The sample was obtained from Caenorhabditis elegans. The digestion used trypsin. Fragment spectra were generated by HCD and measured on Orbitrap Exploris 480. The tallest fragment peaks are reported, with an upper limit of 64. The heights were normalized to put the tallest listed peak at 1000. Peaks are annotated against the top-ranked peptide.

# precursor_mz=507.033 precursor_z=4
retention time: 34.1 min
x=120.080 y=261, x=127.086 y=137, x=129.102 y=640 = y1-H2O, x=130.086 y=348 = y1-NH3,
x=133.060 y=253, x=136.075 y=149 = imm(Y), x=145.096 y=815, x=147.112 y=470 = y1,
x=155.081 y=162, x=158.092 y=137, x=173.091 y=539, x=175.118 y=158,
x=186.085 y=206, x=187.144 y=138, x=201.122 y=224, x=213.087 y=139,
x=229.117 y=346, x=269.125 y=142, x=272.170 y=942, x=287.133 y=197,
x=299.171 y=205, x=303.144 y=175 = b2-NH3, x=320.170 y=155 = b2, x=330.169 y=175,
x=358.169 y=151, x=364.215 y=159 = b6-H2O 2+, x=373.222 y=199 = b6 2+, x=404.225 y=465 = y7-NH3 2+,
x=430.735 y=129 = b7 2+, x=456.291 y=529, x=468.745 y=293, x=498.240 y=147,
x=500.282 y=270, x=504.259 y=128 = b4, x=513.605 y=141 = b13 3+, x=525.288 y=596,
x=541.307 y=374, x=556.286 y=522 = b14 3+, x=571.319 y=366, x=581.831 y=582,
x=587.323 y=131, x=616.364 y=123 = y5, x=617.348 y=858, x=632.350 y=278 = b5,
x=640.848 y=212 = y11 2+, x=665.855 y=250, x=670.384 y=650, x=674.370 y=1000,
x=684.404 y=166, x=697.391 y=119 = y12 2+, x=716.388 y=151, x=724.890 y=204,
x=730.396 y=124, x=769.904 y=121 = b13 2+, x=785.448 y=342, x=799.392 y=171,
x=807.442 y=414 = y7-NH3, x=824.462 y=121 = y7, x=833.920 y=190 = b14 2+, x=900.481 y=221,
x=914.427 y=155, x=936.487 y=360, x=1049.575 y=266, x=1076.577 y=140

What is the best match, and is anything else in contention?
YRPSKLDELVAHEQIVK (99%)

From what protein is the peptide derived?
Probable replication factor C subunit 5 (F44B9.8, P34429), residues 35 to 51.

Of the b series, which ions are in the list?
b2, b4, b5, b6, b7, b13 and b14.